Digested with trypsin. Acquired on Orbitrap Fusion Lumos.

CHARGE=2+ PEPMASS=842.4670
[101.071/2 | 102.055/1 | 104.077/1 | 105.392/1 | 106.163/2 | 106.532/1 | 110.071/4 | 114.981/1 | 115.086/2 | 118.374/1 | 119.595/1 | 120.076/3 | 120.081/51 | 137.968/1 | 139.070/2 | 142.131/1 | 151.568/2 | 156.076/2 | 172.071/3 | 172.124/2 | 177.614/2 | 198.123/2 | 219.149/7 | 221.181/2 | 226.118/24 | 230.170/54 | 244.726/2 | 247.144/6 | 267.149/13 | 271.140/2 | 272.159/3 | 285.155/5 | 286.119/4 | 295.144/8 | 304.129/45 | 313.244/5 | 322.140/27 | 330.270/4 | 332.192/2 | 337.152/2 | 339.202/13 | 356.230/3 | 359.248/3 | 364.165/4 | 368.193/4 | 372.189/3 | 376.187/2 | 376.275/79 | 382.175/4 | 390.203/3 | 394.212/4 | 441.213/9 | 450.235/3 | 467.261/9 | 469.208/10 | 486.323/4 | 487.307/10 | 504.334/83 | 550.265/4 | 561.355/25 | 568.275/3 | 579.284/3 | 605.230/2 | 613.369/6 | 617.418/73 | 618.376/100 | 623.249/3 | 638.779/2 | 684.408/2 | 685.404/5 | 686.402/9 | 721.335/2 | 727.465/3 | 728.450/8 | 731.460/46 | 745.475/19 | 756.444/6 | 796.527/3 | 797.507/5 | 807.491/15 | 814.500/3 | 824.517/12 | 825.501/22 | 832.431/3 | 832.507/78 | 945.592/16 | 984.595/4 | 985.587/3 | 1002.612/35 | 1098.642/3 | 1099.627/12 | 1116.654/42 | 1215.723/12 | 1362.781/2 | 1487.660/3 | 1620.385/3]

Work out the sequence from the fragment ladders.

Precursor neutral mass is 1682.919 Da (m/z 842.4670, charge state 2+).

y ions: C-terminus first, starting mass water plus a proton (19.018):
y1 376.275: +357.257 = K(+229.16)
y2 504.334: +128.059 = Q
y3 561.355: +57.021 = G
y4 618.376: +57.021 = G
y5 731.460: +113.084 = L/I
y6 832.507: +101.047 = T
y7 945.592: +113.085 = L/I
y8 1002.612: +57.020 = G
y9 1116.654: +114.042 = N
y10 1215.723: +99.069 = V
y11 1362.781: +147.058 = F
The gap from the last y ion to the whole peptide (MH+) is 321.15, which corresponds to residues left unassigned

Starting from a proton (1.007), the b series reads from the N-terminus:
b? 322.140: +321.133 = residues left unassigned
b? 469.208: +147.068 = F
b? 568.275: +99.067 = V

Together the steps give <gap 321.133>FVNGLTLGGQK(+229.16), with each open stretch written as its mass. I and L are not distinguished.

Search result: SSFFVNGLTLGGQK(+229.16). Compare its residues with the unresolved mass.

321.133 = SSF (calculated 321.132)
Its calculated mass is 1682.919 Da, and the precursor gives 1682.919.

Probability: 0.99
What each peak is: {"376.28": "y1", "504.33": "y2", "561.36": "y3", "618.38": "y4", "731.46": "y5", "832.51": "y6", "945.59": "y7", "1002.61": "y8", "1116.65": "y9", "1215.72": "y10", "1362.78": "y11", "322.14": "b3", "469.21": "b4", "568.28": "b5", "359.25": "y1-NH3", "486.32": "y2-H2O", "487.31": "y2-NH3", "814.50": "y6-H2O", "984.60": "y8-H2O", "985.59": "y8-NH3", "1098.64": "y9-H2O", "1099.63": "y9-NH3", "304.13": "b3-H2O", "550.27": "b5-H2O", "721.34": "b7-H2O", "441.21": "a4", "172.07": "int NG", "219.15": "int FV-CO", "247.14": "int FV", "267.15": "int FF-CO", "271.14": "int VNG", "272.16": "int GLT", "285.16": "int NGL", "295.14": "int FF", "364.17": "int SFF-H2O", "382.18": "int SFF", "394.21": "int FFV", "101.07": "imm. Q", "120.08": "imm. F", "230.17": "tag ion"}